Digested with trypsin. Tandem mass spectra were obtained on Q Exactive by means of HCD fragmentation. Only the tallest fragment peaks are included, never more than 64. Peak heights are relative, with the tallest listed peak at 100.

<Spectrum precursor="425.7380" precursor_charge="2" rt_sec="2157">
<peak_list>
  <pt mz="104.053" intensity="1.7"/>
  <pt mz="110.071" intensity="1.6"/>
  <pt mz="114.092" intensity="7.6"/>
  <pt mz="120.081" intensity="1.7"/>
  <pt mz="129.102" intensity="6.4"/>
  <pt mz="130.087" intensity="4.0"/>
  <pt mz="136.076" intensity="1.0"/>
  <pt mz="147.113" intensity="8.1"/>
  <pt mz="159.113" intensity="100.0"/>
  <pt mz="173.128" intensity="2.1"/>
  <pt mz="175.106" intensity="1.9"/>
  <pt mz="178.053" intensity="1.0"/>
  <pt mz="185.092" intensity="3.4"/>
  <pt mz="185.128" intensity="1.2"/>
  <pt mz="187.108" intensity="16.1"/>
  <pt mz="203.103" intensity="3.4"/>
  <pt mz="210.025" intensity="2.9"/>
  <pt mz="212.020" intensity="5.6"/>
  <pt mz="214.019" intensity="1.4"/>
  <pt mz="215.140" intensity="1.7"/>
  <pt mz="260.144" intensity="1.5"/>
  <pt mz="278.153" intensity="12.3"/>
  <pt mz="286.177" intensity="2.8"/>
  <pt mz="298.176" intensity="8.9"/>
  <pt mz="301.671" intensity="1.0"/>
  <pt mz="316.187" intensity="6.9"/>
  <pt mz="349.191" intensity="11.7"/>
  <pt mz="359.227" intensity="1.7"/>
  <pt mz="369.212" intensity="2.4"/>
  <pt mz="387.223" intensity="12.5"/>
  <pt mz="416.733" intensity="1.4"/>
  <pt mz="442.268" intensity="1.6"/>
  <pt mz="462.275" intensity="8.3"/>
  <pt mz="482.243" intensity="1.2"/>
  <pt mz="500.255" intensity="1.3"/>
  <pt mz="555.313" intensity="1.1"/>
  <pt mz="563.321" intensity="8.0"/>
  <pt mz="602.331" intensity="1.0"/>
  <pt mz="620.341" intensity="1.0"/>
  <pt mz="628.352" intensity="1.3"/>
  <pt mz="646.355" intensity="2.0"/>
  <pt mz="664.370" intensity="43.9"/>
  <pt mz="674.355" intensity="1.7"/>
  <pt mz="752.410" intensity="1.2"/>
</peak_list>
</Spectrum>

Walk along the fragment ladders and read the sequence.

Precursor: m/z 425.7380; charge: 2+; neutral mass: 849.461 Da.

y series, read from the C-terminus, beginning at water plus a proton (19.018):
y1 147.113: +128.095 = K
y2 278.153: +131.040 = M
y3 349.191: +71.038 = A
y4 462.275: +113.084 = L/I
y5 563.321: +101.046 = T
y6 664.370: +101.049 = T
MH+ minus the last y ion: 186.10 = perhaps W, or S + V (order unknown)

Result: <gap 186.10>TTLAMK, incomplete where a mass is shown. Leu and Ile weigh the same, so both are written L.

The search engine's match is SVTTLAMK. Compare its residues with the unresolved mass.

SV accounts for the 186.10 gap (calc. 186.100).
The peptide's calculated mass is 849.463 Da.

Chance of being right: 99%
Fragment annotation: 147.113: y1, 278.153: y2, 349.191: y3, 462.275: y4, 563.321: y5, 664.370: y6, 187.108: b2, 129.102: y1-H2O, 130.087: y1-NH3, 260.144: y2-H2O, 646.355: y6-H2O, 555.313: b6-H2O, 159.113: a2, 416.733: p-H2O(2+), 175.106: internal TT-CO, 185.092: internal TT-H2O, 185.128: internal LA, 203.103: internal TT, 215.140: internal TL, 286.177: internal TLA, 298.176: internal TTL-H2O, 316.187: internal TTL, 387.223: internal TTLA, 104.053: imm(M)